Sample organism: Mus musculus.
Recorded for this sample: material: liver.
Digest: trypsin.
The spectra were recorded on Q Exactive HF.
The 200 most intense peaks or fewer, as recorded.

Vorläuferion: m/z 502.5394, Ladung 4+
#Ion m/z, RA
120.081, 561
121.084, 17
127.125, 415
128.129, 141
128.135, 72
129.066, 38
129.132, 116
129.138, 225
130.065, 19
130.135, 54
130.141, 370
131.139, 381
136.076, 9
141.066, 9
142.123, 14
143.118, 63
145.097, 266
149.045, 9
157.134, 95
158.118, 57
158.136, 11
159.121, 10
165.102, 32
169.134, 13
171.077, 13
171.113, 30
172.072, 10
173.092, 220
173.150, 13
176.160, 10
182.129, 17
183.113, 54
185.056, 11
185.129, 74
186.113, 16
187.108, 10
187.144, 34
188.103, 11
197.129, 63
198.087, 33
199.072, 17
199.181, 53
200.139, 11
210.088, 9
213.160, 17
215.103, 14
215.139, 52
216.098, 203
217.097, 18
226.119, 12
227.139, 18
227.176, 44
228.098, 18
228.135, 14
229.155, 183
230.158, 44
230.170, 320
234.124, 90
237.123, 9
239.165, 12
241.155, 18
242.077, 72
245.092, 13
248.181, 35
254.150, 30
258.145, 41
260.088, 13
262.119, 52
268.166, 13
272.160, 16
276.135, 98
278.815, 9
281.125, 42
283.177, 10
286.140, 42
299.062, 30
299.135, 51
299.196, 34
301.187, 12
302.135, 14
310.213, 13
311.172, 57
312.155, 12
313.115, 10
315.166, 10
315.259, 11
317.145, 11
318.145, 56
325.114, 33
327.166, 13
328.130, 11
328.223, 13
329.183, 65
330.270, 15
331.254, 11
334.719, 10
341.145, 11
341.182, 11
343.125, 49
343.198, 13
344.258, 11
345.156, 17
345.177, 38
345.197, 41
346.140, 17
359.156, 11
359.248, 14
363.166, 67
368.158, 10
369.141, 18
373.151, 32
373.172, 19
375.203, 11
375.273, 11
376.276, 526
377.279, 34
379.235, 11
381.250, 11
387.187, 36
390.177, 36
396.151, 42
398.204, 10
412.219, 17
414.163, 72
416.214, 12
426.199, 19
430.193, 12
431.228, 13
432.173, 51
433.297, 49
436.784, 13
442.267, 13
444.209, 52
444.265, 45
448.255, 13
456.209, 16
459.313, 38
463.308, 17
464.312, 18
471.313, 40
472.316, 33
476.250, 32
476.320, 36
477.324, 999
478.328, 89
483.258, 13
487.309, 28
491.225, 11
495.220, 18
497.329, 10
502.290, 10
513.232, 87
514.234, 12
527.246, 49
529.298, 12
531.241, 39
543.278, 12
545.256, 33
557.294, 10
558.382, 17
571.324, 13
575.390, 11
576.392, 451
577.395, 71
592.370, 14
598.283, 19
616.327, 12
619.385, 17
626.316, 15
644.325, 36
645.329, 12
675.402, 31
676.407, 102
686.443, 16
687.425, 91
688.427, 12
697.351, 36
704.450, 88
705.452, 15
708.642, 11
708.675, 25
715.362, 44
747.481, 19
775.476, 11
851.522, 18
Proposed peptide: TAVDSGIALLTNFQVTK[TMT6plex]
Confidence: 99%
Could also be: none
Elemental formula: C87[13C]4H152N21[15N]O28
Calculated monoisotopic mass: 2006.1251 Da
Error: +1.7 ppm
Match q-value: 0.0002
Species: Mus musculus
Precursor neutral mass: 2006.128 Da
Assignments: 120.081 (imm F), 121.084 (imm F isotope), 127.125 (reporter), 128.129 (reporter), 128.135 (reporter), 129.132 (reporter), 129.138 (reporter), 130.135 (reporter), 130.141 (reporter), 131.139 (reporter), 143.118 (int AV-CO), 145.097 (a2), 157.134 (int IA-CO), 158.136 (int IA-CO isotope), 171.113 (int AV), 173.092 (b2), 185.129 (int IA), 187.108 (int VD-CO), 187.144 (int LT-CO), 188.103 (int TN-CO), 197.129 (int LT-H2O), 198.087 (int TN-H2O), 199.181 (int LL-CO), 200.139 (int QV-CO), 215.103 (int VD), 215.139 (int LT), 216.098 (int TN), 227.176 (int LL), 228.135 (int QV), 230.170 (whole tag), 234.124 (int NF-CO), 239.165 (y2 2+), 242.077 (int DSG-H2O), 254.150 (b3-H2O), 258.145 (int SGI), 260.088 (int DSG), 262.119 (int NF), 272.160 (b3), 276.135 (int FQ), 286.140 (int AVD), 302.135 (int VDS), 310.213 (int LLT-H2O), 311.172 (int LTN-H2O), 328.223 (int LLT), 329.183 (int LTN), 345.156 (int TNF-H2O), 359.156 (int VDSG), 359.248 (y1-NH3), 363.166 (int TNF), 373.172 (int AVDS), 375.203 (int FQV), 376.276 (y1), 377.279 (y1 isotope), 387.187 (b4), 390.177 (int NFQ), 442.267 (int LLTN), 456.209 (b5-H2O), 459.313 (y2-H2O), 476.250 (int LTNF), 477.324 (y2), 478.328 (y2 isotope), 491.225 (int TNFQ), 513.232 (b6-H2O), 514.234 (b6-H2O isotope), 531.241 (b6), 558.382 (y3-H2O), 576.392 (y3), 577.395 (y3 isotope), 616.327 (a7), 626.316 (b7-H2O), 644.325 (b7), 645.329 (b7 isotope), 686.443 (y4-H2O), 687.425 (y4-NH3), 688.427 (y4-NH3 isotope), 697.351 (b8-H2O), 704.450 (y4), 705.452 (y4 isotope), 715.362 (b8), 851.522 (y5)